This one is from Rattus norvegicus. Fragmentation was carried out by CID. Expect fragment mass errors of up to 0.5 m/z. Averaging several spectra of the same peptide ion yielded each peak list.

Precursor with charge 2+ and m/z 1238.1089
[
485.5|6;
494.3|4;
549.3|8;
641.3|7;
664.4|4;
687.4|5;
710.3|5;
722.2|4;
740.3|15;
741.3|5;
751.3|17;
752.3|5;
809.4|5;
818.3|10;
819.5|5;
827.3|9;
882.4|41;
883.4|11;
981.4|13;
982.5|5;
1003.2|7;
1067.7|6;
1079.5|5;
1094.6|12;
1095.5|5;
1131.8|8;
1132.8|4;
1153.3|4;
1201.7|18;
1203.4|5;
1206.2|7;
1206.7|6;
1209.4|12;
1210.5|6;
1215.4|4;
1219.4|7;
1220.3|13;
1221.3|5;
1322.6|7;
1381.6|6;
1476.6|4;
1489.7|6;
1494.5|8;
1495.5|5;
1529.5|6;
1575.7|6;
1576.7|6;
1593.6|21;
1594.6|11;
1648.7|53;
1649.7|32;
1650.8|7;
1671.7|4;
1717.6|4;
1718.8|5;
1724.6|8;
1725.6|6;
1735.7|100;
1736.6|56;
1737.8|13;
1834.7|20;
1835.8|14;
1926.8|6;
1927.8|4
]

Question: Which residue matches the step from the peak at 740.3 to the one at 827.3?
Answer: Difference 87.0, in line with serine (S) (residue mass 87.0).

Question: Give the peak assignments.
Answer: y16 (1735.7); y16 iso1 (1736.6); y15 (1648.7); y8 (882.4); y15 iso1 (1649.7); b15 (1593.6); y17 (1834.7); y7 (751.3); b7 (740.3); y17 iso1 (1835.8); y9 (981.4); y11 (1209.4); y10 (1094.6); y8 iso1 (883.4); b15 iso1 (1594.6); b8 (827.3); y21 2+ (1131.8); b14 (1494.5); y5 (549.3); b16 (1724.6); y12 (1322.6); b6 (641.3); b18 (1926.8); b16 iso1 (1725.6); b13 (1381.6); y11 iso1 (1210.5); b15-H2O (1575.7); y20 2+ (1067.7); b8-H2O (809.4); b7 iso1 (741.3); y9 iso1 (982.5); y10 iso1 (1095.5); y7 iso1 (752.3); b14 iso1 (1495.5); y16-H2O (1717.6); b11 (1153.3); b18 iso1 (1927.8); b14-H2O (1476.6); y6 (664.4); b7-H2O (722.2)

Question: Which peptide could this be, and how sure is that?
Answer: LVEEGIVSPNDLDLVMSDGLGM[Oxidation]R, high, 99%

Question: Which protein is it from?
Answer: Lambda-crystallin homolog (Cryl1, Q811X6), residues 209 to 231.

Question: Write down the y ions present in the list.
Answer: y5, y6, y7, y8, y9, y10, y11, y12, y15, y16, y17, y20 and y21.